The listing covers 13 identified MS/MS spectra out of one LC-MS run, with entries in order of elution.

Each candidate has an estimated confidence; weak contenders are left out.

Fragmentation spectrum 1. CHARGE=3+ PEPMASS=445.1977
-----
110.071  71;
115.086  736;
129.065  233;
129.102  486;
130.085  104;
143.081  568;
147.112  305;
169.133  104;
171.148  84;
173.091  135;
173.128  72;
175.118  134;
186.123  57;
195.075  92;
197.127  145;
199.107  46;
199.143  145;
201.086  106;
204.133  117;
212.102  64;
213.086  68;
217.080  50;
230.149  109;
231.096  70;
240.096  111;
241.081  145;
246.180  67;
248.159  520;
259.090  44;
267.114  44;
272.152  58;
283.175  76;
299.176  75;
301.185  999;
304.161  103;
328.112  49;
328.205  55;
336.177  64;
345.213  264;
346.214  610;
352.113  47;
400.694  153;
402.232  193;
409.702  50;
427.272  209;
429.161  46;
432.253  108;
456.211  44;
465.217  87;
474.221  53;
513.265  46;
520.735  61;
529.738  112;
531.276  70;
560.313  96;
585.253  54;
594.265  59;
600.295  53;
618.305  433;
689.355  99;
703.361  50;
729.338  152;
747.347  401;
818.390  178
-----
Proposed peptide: EQEEEEQKER - 99%
Monoisotopic mass: 1332.5794 Da
Neutral mass: 1332.571 Da
Residues whose order the peaks leave open: E1-E3
Peak identities: 175.118 (y(1)) | 304.161 (y(2)) | 432.253 (y(3)) | 560.313 (y(4)) | 689.355 (y(5)) | 818.390 (y(6)) | 409.702 (y(6)++) | 474.221 (y(7)++) | 336.177 (y(5)-H2O++) | 400.694 (y(6)-H2O++) | 465.217 (y(7)-H2O++) | 529.738 (y(8)-H2O++) | 594.265 (y(9)-NH3++) | 240.096 (b(2)-H2O) | 241.081 (b(2)-NH3)

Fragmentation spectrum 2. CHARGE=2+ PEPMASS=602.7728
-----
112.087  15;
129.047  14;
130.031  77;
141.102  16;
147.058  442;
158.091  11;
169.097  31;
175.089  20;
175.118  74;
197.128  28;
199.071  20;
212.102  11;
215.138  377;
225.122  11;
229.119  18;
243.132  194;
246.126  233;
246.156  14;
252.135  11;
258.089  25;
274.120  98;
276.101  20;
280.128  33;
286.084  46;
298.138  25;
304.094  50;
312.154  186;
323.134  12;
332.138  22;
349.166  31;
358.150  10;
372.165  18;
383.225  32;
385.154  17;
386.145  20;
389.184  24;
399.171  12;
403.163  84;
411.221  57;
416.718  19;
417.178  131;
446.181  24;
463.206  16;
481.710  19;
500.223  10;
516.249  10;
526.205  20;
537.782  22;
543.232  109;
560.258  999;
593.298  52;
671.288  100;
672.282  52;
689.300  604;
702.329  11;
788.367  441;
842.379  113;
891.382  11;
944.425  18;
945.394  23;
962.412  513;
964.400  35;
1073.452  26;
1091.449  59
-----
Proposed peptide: LEC[+71.0371]VEPNC[+71.0371]R - 90%
Neutral mass: 1203.531 Da
Peak identities: 175.118 (y(1)) | 349.166 (y(2)) | 463.206 (y(3)) | 560.258 (y(4)) | 689.300 (y(5)) | 788.367 (y(6)) | 962.412 (y(7)) | 481.710 (y(7)++) | 1091.449 (y(8)) | 243.132 (b(2)) | 417.178 (b(3)) | 516.249 (b(4)) | 158.091 (y(1)-NH3) | 332.138 (y(2)-NH3) | 446.181 (y(3)-NH3) | 543.232 (y(4)-NH3) | 671.288 (y(5)-H2O) | 945.394 (y(7)-NH3) | 1073.452 (y(8)-H2O) | 225.122 (b(2)-H2O) | 399.171 (b(3)-H2O) | 215.138 (a(2)) | 389.184 (a(3)) | 212.102 (internal PN) | 229.119 (internal VE) | 246.126 (internal C[+71.0371]V-CO) | 274.120 (internal C[+71.0371]V) | 276.101 (internal EC[+71.0371]-CO) | 286.084 (internal EC[+71.0371]-H2O) | 304.094 (internal EC[+71.0371]) | 385.154 (internal EC[+71.0371]V-H2O) | 386.145 (internal PNC[+71.0371]) | 403.163 (internal EC[+71.0371]V) | 112.087 (R-NH3 immonium)

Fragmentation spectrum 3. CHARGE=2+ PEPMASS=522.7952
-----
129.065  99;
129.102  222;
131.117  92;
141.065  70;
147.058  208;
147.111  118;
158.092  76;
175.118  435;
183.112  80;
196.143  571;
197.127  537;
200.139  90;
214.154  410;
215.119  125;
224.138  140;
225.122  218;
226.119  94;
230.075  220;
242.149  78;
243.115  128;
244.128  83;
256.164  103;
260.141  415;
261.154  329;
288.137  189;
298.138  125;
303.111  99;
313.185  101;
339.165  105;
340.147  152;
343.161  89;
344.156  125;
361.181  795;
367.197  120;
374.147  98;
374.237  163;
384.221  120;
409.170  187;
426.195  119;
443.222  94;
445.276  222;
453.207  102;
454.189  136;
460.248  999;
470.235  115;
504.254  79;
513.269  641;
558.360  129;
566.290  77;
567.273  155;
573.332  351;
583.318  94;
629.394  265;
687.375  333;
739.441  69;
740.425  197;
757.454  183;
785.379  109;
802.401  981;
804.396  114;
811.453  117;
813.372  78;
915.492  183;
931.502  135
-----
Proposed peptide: LC[+71.0371]QALAINK - 90%
Neutral mass: 1043.576 Da
Peak identities: 147.111 (y(1)) | 261.154 (y(2)) | 374.237 (y(3)) | 445.276 (y(4)) | 558.360 (y(5)) | 629.394 (y(6)) | 757.454 (y(7)) | 931.502 (y(8)) | 288.137 (b(2)) | 129.102 (y(1)-H2O) | 244.128 (y(2)-NH3) | 740.425 (y(7)-NH3) | 260.141 (a(2))
Probably mixed in: QLDNIVGER, charge 2, m/z 522.27; its peaks: 175.118 (y(1)) | 242.149 (b(2)) | 361.181 (y(3)) | 460.248 (y(4)) | 573.332 (y(5)) | 687.375 (y(6)) | 802.401 (y(7)) | 915.492 (y(8))

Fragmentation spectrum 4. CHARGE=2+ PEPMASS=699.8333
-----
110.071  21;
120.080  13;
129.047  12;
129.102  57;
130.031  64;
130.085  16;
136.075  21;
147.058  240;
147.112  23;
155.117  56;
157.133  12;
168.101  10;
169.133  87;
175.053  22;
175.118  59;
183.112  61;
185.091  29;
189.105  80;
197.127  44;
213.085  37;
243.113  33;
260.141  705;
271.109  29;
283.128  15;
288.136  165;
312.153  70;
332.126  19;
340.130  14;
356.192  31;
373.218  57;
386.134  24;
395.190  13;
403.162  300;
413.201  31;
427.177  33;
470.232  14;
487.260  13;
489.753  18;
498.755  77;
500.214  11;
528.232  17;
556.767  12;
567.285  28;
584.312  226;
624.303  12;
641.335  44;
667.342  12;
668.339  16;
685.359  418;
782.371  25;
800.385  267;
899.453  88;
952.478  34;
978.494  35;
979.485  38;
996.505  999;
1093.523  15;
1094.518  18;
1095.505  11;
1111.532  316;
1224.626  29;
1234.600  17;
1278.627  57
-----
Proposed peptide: C[+71.0371]LDPVDTPNPTR - 90%
Neutral mass: 1397.652 Da
Peak identities: 175.118 (y(1)) | 373.218 (y(3)) | 487.260 (y(4)) | 584.312 (y(5)) | 685.359 (y(6)) | 800.385 (y(7)) | 899.453 (y(8)) | 996.505 (y(9)) | 498.755 (y(9)++) | 1111.532 (y(10)) | 1224.626 (y(11)) | 288.136 (b(2)) | 403.162 (b(3)) | 500.214 (b(4)) | 356.192 (y(3)-NH3) | 470.232 (y(4)-NH3) | 567.285 (y(5)-NH3) | 668.339 (y(6)-NH3) | 782.371 (y(7)-H2O) | 978.494 (y(9)-H2O) | 979.485 (y(9)-NH3) | 489.753 (y(9)-H2O++) | 1093.523 (y(10)-H2O) | 147.058 (a(1)) | 260.141 (a(2)) | 169.133 (internal PV-CO) | 185.091 (internal DP-CO) | 197.127 (internal PV) | 213.085 (internal DP) | 312.153 (internal DPV) | 413.201 (internal PVDT) | 427.177 (internal DPVD) | 1094.518 (y(10)-H2O M+1)

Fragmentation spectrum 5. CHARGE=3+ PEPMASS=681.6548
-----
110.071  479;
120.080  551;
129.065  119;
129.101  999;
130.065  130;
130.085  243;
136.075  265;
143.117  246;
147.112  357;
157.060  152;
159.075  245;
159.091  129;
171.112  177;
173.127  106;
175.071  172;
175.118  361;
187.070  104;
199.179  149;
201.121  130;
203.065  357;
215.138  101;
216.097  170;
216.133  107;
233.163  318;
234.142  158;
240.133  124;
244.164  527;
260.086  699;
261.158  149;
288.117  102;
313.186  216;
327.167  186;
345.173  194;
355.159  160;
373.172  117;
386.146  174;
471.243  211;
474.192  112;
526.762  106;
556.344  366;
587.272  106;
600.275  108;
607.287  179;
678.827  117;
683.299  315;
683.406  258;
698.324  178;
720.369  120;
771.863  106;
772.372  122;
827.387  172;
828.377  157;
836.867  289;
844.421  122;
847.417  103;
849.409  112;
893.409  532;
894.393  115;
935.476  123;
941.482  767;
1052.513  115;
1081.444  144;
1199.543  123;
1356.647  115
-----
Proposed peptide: SDGLQWSAEQPC[+71.0371]NPSKPK - 90%
Neutral mass: 2041.943 Da
Peak identities: 147.112 (y(1)) | 244.164 (y(2)) | 556.344 (y(5)) | 844.421 (y(7)) | 941.482 (y(8)) | 471.243 (y(8)++) | 1356.647 (y(12)) | 678.827 (y(12)++) | 771.863 (y(13)++) | 203.065 (b(2)) | 260.086 (b(3)) | 373.172 (b(4)) | 129.101 (y(1)-H2O) | 130.085 (y(1)-NH3) | 1052.513 (y(9)-NH3) | 526.762 (y(9)-NH3++) | 827.387 (y(14)-NH3++) | 355.159 (b(4)-H2O) | 175.071 (a(2)) | 345.173 (a(4)) | 288.117 (internal SAE) | 313.186 (internal PSK) | 386.146 (internal PC[+71.0371]N) | 474.192 (internal WSAE) | 698.324 (internal PC[+71.0371]NPSK) | 159.091 (W immonium)

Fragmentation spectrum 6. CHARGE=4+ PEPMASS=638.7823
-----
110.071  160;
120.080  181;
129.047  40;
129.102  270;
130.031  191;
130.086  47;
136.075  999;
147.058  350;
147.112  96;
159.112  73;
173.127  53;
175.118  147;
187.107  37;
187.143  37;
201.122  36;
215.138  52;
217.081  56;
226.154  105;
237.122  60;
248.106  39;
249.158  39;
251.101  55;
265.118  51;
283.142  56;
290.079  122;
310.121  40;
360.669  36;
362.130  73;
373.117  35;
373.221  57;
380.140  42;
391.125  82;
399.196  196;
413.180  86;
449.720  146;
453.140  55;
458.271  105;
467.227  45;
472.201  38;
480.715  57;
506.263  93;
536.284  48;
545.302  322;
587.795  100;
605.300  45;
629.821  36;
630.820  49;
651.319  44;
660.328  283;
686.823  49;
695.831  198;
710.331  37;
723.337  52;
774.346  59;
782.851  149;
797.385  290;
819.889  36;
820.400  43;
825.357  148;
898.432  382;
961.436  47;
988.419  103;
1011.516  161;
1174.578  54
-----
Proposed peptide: PKFYC[+71.0371]DYC[+71.0371]DTYLTHDSPSVR - 90%
Neutral mass: 2551.100 Da
Peak identities: 175.118 (y(1)) | 458.271 (y(4)) | 545.302 (y(5)) | 660.328 (y(6)) | 797.385 (y(7)) | 399.196 (y(7)++) | 898.432 (y(8)) | 449.720 (y(8)++) | 1011.516 (y(9)) | 506.263 (y(9)++) | 1174.578 (y(10)) | 587.795 (y(10)++) | 695.831 (y(12)++) | 782.851 (y(13)++) | 226.154 (b(2)) | 373.221 (b(3)) | 536.284 (b(4)) | 710.331 (b(5)) | 825.357 (b(6)) | 413.180 (b(6)++) | 988.419 (b(7)) | 686.823 (y(12)-H2O++) | 774.346 (y(13)-NH3++) | 159.112 (internal SV-CO) | 187.107 (internal SV) | 187.143 (internal LT-CO) | 215.138 (internal LT) | 217.081 (internal DT) | 237.122 (internal TY-CO) | 265.118 (internal TY) | 290.079 (internal C[+71.0371]D) | 373.117 (internal C[+71.0371]DT-H2O) | 391.125 (internal C[+71.0371]DT) | 453.140 (internal YC[+71.0371]D) | 110.071 (H immonium) | 120.080 (F immonium) | 136.075 (Y immonium)

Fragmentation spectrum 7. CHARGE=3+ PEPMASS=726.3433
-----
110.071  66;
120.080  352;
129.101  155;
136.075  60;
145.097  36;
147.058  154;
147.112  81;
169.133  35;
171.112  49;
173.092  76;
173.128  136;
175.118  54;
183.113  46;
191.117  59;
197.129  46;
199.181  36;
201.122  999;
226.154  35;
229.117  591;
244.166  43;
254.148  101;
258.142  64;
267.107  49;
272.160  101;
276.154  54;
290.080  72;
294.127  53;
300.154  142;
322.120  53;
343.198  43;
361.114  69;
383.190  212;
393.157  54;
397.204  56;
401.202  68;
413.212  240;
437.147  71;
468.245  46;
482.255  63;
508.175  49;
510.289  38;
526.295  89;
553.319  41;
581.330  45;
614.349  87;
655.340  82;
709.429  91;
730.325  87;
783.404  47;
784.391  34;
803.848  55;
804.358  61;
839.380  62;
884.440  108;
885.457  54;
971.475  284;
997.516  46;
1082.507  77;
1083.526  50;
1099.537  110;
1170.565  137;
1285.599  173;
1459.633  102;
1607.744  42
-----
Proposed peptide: DLATVAFC[+71.0371]DAQSTQEIHEK - 90%
Neutral mass: 2176.008 Da
Peak identities: 147.112 (y(1)) | 276.154 (y(2)) | 413.212 (y(3)) | 526.295 (y(4)) | 655.340 (y(5)) | 783.404 (y(6)) | 884.440 (y(7)) | 971.475 (y(8)) | 1099.537 (y(9)) | 1170.565 (y(10)) | 1285.599 (y(11)) | 1459.633 (y(12)) | 730.325 (y(12)++) | 803.848 (y(13)++) | 839.380 (y(14)++) | 229.117 (b(2)) | 300.154 (b(3)) | 401.202 (b(4)) | 129.101 (y(1)-H2O) | 258.142 (y(2)-H2O) | 1082.507 (y(9)-NH3) | 383.190 (b(4)-H2O) | 482.255 (b(5)-H2O) | 201.122 (a(2)) | 272.160 (a(3)) | 145.097 (internal AT-CO) | 171.112 (internal VA) | 173.092 (internal AT) | 267.107 (internal HE) | 290.080 (internal C[+71.0371]D) | 294.127 (internal FC[+71.0371]-CO) | 322.120 (internal FC[+71.0371]) | 343.198 (internal ATVA) | 361.114 (internal C[+71.0371]DA) | 393.157 (internal AFC[+71.0371]) | 437.147 (internal FC[+71.0371]D) | 110.071 (H immonium) | 120.080 (F immonium)

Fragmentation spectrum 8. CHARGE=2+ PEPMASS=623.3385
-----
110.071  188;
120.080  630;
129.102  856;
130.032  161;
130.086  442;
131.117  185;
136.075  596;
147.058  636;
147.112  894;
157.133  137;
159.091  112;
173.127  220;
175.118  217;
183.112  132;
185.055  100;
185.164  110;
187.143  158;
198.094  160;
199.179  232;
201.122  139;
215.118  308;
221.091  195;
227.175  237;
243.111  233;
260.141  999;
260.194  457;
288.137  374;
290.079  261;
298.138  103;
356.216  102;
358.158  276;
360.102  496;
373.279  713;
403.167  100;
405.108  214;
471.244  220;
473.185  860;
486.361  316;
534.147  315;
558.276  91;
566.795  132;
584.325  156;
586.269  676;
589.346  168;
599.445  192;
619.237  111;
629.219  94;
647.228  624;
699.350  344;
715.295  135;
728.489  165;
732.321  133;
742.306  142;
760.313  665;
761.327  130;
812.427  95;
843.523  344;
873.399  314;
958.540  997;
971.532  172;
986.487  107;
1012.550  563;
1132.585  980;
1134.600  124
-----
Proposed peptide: IC[+71.0371]DDELILIK - 90%
Neutral mass: 1244.662 Da
Peak identities: 147.112 (y(1)) | 260.194 (y(2)) | 373.279 (y(3)) | 486.361 (y(4)) | 599.445 (y(5)) | 728.489 (y(6)) | 843.523 (y(7)) | 958.540 (y(8)) | 1132.585 (y(9)) | 566.795 (y(9)++) | 288.137 (b(2)) | 403.167 (b(3)) | 647.228 (b(5)) | 760.313 (b(6)) | 873.399 (b(7)) | 986.487 (b(8)) | 129.102 (y(1)-H2O) | 130.086 (y(1)-NH3) | 558.276 (y(9)-NH3++) | 629.219 (b(5)-H2O) | 742.306 (b(6)-H2O) | 260.141 (a(2)) | 619.237 (a(5)) | 732.321 (a(6)) | 199.179 (internal LI-CO) | 227.175 (internal LI) | 290.079 (internal C[+71.0371]D) | 356.216 (internal ELI) | 358.158 (internal DEL) | 360.102 (internal DDE) | 405.108 (internal C[+71.0371]DD) | 471.244 (internal DELI) | 473.185 (internal DDEL) | 534.147 (internal C[+71.0371]DDE)

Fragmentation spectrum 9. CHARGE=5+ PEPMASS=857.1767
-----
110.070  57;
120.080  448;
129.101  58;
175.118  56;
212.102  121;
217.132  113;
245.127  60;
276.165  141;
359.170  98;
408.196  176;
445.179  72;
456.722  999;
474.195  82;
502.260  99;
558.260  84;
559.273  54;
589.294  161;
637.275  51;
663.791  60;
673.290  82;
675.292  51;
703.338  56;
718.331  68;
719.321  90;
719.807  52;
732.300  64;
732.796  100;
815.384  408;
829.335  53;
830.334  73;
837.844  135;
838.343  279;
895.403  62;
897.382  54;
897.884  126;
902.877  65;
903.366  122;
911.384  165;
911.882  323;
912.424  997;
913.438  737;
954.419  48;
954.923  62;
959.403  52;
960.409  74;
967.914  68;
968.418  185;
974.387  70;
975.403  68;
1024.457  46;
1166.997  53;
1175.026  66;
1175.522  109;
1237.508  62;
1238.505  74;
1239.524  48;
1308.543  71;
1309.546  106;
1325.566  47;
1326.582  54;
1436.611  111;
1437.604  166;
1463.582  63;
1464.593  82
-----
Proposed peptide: GSYHLDWDKMDDPNFIPFGGDTKSGC[+71.0371]SEAQPPESPETR - 90%
Neutral mass: 4280.847 Da
Peak identities: 175.118 (y(1)) | 276.165 (y(2)) | 502.260 (y(4)) | 589.294 (y(5)) | 718.331 (y(6)) | 815.384 (y(7)) | 408.196 (y(7)++) | 912.424 (y(8)) | 456.722 (y(8)++) | 1325.566 (y(35)+++) | 445.179 (b(4)) | 558.260 (b(5)) | 673.290 (b(6)) | 974.387 (b(8)) | 1463.582 (b(12)) | 732.300 (b(12)++) | 837.844 (b(14)++) | 911.384 (b(15)++) | 967.914 (b(16)++) | 895.403 (y(8)-NH3) | 829.335 (b(14)-NH3++) | 902.877 (b(15)-NH3++) | 959.403 (b(16)-NH3++) | 212.102 (internal PN) | 217.132 (internal PF-CO) | 245.127 (internal PF) | 359.170 (internal PNF) | 474.195 (internal DPNF) | 637.275 (internal PPESPE) | 110.070 (H immonium) | 120.080 (F immonium) | 732.796 (b(12)++ M+1) | 911.882 (b(15)++ M+1) | 1464.593 (b(12) M+1)

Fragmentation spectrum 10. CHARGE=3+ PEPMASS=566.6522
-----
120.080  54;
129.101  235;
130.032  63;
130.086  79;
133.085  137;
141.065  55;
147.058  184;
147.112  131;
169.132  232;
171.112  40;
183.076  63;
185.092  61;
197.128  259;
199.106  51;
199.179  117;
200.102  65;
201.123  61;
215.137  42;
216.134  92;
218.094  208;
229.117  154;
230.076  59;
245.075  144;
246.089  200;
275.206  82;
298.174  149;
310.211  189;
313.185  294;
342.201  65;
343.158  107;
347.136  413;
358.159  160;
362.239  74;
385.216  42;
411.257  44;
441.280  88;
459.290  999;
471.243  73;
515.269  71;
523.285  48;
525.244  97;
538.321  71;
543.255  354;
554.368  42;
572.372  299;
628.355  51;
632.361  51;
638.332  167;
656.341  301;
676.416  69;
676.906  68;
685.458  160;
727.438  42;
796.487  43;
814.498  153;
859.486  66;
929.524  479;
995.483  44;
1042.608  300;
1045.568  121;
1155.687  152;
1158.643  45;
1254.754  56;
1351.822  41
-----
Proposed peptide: C[+71.0371]ATPVIIDEILPSKK - 90%
Neutral mass: 1696.935 Da
Peak identities: 147.112 (y(1)) | 275.206 (y(2)) | 362.239 (y(3)) | 459.290 (y(4)) | 572.372 (y(5)) | 685.458 (y(6)) | 814.498 (y(7)) | 929.524 (y(8)) | 1042.608 (y(9)) | 1155.687 (y(10)) | 1254.754 (y(11)) | 1351.822 (y(12)) | 246.089 (b(2)) | 347.136 (b(3)) | 543.255 (b(5)) | 656.341 (b(6)) | 129.101 (y(1)-H2O) | 130.086 (y(1)-NH3) | 441.280 (y(4)-H2O) | 554.368 (y(5)-H2O) | 796.487 (y(7)-H2O) | 525.244 (b(5)-H2O) | 638.332 (b(6)-H2O) | 995.483 (b(9)-H2O) | 147.058 (a(1)) | 218.094 (a(2)) | 169.132 (internal PV-CO) | 171.112 (internal TP-CO) | 185.092 (internal PS) | 197.128 (internal PV) | 199.106 (internal TP) | 201.123 (internal ID-CO) | 216.134 (internal SK) | 229.117 (internal ID) | 245.075 (internal DE) | 298.174 (internal TPV) | 310.211 (internal PVI) | 313.185 (internal PSK) | 342.201 (internal IID) | 358.159 (internal IDE) | 411.257 (internal TPVI) | 471.243 (internal IIDE) | 538.321 (internal PVIID)
Probably mixed in: AQNDLIWNIKDELK, charge 3, m/z 567.30; its peaks: 200.102 (b(2)) | 632.361 (y(5)) | 859.486 (y(7)) | 1045.568 (y(8)) | 1158.643 (y(9))

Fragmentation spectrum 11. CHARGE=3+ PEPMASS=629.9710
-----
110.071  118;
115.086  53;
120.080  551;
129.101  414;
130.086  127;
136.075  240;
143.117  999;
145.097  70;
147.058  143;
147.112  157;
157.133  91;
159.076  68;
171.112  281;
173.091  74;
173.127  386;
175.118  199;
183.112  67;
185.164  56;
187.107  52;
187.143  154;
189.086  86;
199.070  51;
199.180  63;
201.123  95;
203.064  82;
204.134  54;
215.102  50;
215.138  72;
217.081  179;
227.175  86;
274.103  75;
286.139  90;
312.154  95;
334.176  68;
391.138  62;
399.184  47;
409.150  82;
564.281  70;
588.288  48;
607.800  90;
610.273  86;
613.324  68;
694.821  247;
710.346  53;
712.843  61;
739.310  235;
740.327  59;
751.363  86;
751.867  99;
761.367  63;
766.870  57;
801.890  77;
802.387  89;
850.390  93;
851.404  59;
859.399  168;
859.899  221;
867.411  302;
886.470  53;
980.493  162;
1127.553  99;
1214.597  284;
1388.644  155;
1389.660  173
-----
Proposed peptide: AVDTIC[+71.0371]SFLKENC[+71.0371]FR - 90%
Neutral mass: 1886.891 Da
Peak identities: 175.118 (y(1)) | 610.273 (y(4)) | 739.310 (y(5)) | 867.411 (y(6)) | 980.493 (y(7)) | 1127.553 (y(8)) | 564.281 (y(8)++) | 1214.597 (y(9)) | 607.800 (y(9)++) | 1388.644 (y(10)) | 694.821 (y(10)++) | 751.363 (y(11)++) | 801.890 (y(12)++) | 859.399 (y(13)++) | 171.112 (b(2)) | 286.139 (b(3)) | 850.390 (y(6)-NH3) | 143.117 (a(2)) | 187.107 (internal VD-CO) | 187.143 (internal TI-CO) | 189.086 (internal DT-CO) | 199.070 (internal DT-H2O) | 215.102 (internal VD) | 215.138 (internal TI) | 217.081 (internal DT) | 391.138 (internal C[+71.0371]SF-H2O) | 409.150 (internal C[+71.0371]SF) | 120.080 (F immonium) | 751.867 (y(11)++ M+1) | 802.387 (y(12)++ M+1) | 859.899 (y(13)++ M+1)

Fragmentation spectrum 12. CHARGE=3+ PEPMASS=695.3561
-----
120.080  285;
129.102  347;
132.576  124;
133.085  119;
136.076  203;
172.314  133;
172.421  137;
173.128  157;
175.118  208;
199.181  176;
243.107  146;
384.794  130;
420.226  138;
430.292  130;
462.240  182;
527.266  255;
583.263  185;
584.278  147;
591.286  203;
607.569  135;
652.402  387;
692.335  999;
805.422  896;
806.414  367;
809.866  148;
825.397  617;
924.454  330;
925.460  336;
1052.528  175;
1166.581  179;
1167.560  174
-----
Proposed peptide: TGC[+71.0371]HLLEVQNIITELC[+71.0371]R - 90%
Neutral mass: 2083.046 Da
Peak identities: 175.118 (y(1)) | 591.286 (y(4)) | 692.335 (y(5)) | 805.422 (y(6)) | 583.263 (b(5)) | 825.397 (b(7)) | 924.454 (b(8)) | 1052.528 (b(9)) | 1166.581 (b(10)) | 243.107 (internal QN) | 925.460 (b(8) M+1)

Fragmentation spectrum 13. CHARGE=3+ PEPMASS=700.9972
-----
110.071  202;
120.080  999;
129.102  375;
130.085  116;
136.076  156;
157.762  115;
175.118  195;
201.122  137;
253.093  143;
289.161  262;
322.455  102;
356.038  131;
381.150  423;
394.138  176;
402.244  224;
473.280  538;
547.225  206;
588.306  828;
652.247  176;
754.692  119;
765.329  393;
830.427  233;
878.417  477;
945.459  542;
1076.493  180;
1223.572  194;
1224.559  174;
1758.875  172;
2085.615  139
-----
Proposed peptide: DHQPC[+71.0371]IIFMDEIDAIGGR - 90%
Neutral mass: 2099.970 Da
Peak identities: 175.118 (y(1)) | 289.161 (y(3)) | 402.244 (y(4)) | 473.280 (y(5)) | 588.306 (y(6)) | 830.427 (y(8)) | 945.459 (y(9)) | 1076.493 (y(10)) | 1223.572 (y(11)) | 253.093 (b(2)) | 381.150 (b(3)) | 652.247 (b(5)) | 765.329 (b(6)) | 878.417 (b(7)) | 394.138 (internal FMD) | 110.071 (H immonium) | 120.080 (F immonium)

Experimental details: Taxonomy: Homo sapiens. Experimental condition: strain: A549; material: cell lysate immunoprecipitate; extract: anti-FLAG immunoprecipitation. The proteins had been digested by trypsin. The instrument in this experiment was Orbitrap Exploris 480; ions were fragmented by HCD.